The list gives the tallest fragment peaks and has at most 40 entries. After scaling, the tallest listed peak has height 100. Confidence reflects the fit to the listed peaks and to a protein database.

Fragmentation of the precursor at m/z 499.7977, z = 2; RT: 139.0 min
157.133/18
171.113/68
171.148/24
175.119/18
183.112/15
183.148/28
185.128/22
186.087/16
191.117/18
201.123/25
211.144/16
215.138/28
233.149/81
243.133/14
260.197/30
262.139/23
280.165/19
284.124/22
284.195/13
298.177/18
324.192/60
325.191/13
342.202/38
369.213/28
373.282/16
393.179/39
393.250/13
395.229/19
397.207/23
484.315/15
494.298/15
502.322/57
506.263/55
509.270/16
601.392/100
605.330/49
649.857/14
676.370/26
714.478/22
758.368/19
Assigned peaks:
233.149: y2 +TL
171.113: b2 +GI
215.138: y2-H2O
Best match: GIANPLSLTL
Reliability: 0.40
Neutral mass: 997.581 Da

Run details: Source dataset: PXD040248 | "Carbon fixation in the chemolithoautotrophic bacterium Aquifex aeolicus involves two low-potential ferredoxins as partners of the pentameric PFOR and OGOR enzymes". Organism of origin: Aquifex aeolicus. Experimental condition: strain: VF5; material: cells; medium: SME mineral medium with thiosulfate under H2/CO2; time: late exponential phase; extract: total protein extract (5% SDS), S-Trap digestion. Digestion of the proteins employed trypsin. Run on Q Exactive, fragmented with HCD.